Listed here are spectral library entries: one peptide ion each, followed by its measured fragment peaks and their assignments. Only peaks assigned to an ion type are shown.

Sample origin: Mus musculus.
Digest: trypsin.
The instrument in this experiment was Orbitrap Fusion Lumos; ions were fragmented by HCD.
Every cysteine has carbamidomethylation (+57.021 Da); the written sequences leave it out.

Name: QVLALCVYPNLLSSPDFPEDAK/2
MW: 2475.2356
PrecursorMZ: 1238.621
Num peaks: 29
120.0804 161 imm F
129.1015 142 y1-H2O
136.0756 122 imm Y
200.1390 278 a2
228.1338 430 b2
260.1077 117 int. CV
323.2064 162 b3-H2O
324.1938 368 b3-NH3
325.1870 181 int. PNL
341.2173 339 b3
345.1615 152 int. ALC
394.2427 171 b4-H2O
395.2319 470 b4-NH3
412.2584 518 b4
444.2246 116 int. ALCV
508.3117 251 b5-NH3
541.2686 106 y5-H2O
559.2770 915 y5
685.3671 132 b6
706.3461 578 y6
918.4175 999 y8
1005.4564 305 y9
1092.4855 365 y10
1093.4977 388 y10 13C
1205.5592 208 y11
1206.5680 242 y11 13C
1529.7405 682 y14
1530.7441 937 y14 13C
1692.8125 244 y15
Confidence: secure

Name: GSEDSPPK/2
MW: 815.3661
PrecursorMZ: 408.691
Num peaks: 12
129.1020 999 y1-H2O
130.0858 559 y1-NH3
145.0603 201 b2
147.1127 969 y1
226.1568 178 y2-H2O
244.1658 606 y2
256.0898 129 b3-H2O
341.2191 801 y3
428.2538 375 y4
543.2802 230 y5
654.3051 175 y6-H2O
672.3305 187 y6
Confidence: secure

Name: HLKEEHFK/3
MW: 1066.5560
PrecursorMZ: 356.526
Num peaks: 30
120.0806 468 imm F
129.1021 894 y1-H2O
130.0861 461 y1-NH3
147.1127 643 y1
216.1246 65 y3 2+
223.1555 999 a2
242.1870 70 int. LK
249.0983 140 int. EH-H2O
251.1506 919 b2
257.1400 118 int. HF-CO
267.1094 141 int. EH
285.1348 170 int. HF
294.1814 175 y2
378.1425 131 int. EEH-H2O
378.6941 40 b6-H2O 2+
387.6992 160 b6 2+
396.1545 179 int. EEH
409.2130 42 y6 2+
414.1805 69 int. EHF
431.2405 100 y3
490.2769 49 b4-H2O
524.2479 175 int. KEEH
542.2675 54 y4-H2O
560.2827 48 y4
609.3344 150 a5
619.3181 41 b5-H2O
637.3296 149 b5
671.3139 89 y5-H2O
689.3232 150 y5
817.4175 52 y6
Confidence: secure

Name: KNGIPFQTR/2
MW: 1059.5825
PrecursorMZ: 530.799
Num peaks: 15
120.0806 44 imm F
175.1188 96 y1
226.1179 49 b2-NH3
243.1450 41 b2
283.1413 67 b3-NH3
285.1569 44 int. NGI
395.2362 30 b4-H2O
396.2259 64 b4-NH3
551.2938 33 y4
631.3188 82 y5-NH3
648.3478 999 y5
761.4300 33 y6
818.4532 313 y7
915.4681 39 y8-NH3
932.4946 470 y8
Confidence: secure